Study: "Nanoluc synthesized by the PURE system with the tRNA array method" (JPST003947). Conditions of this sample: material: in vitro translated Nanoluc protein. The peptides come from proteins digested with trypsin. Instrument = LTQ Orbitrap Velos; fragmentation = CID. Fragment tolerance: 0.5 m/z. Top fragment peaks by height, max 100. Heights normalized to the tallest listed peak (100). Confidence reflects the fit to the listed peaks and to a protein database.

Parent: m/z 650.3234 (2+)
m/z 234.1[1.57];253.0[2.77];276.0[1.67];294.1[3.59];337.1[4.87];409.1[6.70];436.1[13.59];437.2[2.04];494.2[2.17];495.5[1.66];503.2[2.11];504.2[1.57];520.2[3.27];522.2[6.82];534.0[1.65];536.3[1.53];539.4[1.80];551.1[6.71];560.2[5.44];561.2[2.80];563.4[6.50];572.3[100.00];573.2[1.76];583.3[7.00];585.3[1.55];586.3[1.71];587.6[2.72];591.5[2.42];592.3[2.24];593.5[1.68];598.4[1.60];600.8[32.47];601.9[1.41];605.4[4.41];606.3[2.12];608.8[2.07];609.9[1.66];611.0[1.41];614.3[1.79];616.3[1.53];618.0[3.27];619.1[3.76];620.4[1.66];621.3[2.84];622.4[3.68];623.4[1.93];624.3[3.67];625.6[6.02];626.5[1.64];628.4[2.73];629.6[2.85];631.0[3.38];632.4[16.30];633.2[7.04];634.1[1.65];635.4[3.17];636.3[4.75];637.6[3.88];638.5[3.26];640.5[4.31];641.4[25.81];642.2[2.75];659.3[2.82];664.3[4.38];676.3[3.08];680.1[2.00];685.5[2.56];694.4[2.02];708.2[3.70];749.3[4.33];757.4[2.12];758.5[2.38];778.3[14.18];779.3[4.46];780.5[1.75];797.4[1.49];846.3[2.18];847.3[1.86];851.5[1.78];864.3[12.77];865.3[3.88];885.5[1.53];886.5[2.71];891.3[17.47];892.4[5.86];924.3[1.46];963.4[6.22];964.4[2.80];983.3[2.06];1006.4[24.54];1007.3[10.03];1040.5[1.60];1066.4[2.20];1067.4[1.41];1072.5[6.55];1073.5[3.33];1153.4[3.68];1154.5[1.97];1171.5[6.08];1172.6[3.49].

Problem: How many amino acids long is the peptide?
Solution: The peptide is 12 residues long.

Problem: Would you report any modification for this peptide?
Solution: No.

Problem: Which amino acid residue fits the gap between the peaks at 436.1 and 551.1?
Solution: The two peaks differ by 115.0; this matches aspartate (D), residue mass 115.0.

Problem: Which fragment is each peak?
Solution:
337.1 → y3 +CSK
436.1 → y4 +V
551.1 → y5 +D
664.3 → y6 +L
778.3 → y7 +N
891.3 → y8 +L
1006.4 → y9 +D
572.3 → y10^2 +H
600.8 → y11^2 +G
294.1 → b3 +VGH
409.1 → b4 +D
522.2 → b5 +L
636.3 → b6 +N
749.3 → b7 +L
864.3 → b8 +D
963.4 → b9 +V
1066.4 → b10 +C
1153.4 → b11 +S
846.3 → b8-H2O
494.2 → a5
641.4 → prec-H2O^2
437.2 → y4 iso1
779.3 → y7 iso1
865.3 → b8 iso1
892.4 → y8 iso1
964.4 → b9 iso1
1007.3 → y9 iso1
1067.4 → b10 iso1
1154.5 → b11 iso1

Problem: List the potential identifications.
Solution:
1. VGHDLNLDVCSK - 99%

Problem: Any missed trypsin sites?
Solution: There are none.

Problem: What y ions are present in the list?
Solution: y3, y4, y5, y6, y7, y8, y9, y10 and y11.

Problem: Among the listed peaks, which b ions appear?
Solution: b3, b4, b5, b6, b7, b8, b9, b10 and b11.

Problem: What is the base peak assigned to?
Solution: The ion at m/z 572.3 is y10^2, corresponding to the last 10 residues (HDLNLDVCSK), charge 2+.